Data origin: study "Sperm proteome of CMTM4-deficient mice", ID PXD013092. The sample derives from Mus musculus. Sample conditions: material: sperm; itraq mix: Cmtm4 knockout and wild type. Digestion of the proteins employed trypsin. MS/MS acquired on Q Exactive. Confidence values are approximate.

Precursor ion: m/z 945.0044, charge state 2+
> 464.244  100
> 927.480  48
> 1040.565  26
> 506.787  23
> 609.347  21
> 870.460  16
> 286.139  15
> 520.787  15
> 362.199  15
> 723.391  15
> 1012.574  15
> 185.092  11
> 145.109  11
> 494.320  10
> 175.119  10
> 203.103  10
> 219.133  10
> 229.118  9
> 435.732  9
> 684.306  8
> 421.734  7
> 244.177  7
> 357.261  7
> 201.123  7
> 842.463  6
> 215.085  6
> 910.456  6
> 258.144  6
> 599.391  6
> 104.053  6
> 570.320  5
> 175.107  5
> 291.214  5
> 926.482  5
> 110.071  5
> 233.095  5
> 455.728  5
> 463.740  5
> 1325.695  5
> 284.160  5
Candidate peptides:
1) (+144.10)-VIHDNFGIVEGLMTTV (firm, 99%)
Mods: an iTRAQ 4-plex tag on the N-terminus | Chemical formula: C82[13C]3H137N20[15N]O25S | Calculated monoisotopic mass: 1887.9886 Da | Precursor error: +3.0 ppm | Explained intensity: 59% | Order not shown by the fragments: E10-G11, L12-T14, T15-V16
Matched peaks: 104.053 is imm. M | 110.071 is imm. H | 145.109 is intact tag | 175.107 is int TT-CO | 185.092 is int TT-H2O | 201.123 is y2-H2O | 203.103 is int TT | 215.085 is int MT-H2O | 219.133 is y2 | 229.118 is int VE | 233.095 is int MT | 244.177 is b1 | 286.139 is int VEG | 357.261 is b2 | 494.320 is b3 | 520.787 is b8^2 | 570.320 is b9^2 | 609.347 is b4 | 723.391 is b5 | 842.463 is a6 | 870.460 is b6 | 910.456 is b7-NH3 | 927.480 is b7 | 1012.574 is a8 | 1040.565 is b8 | 1325.695 is b11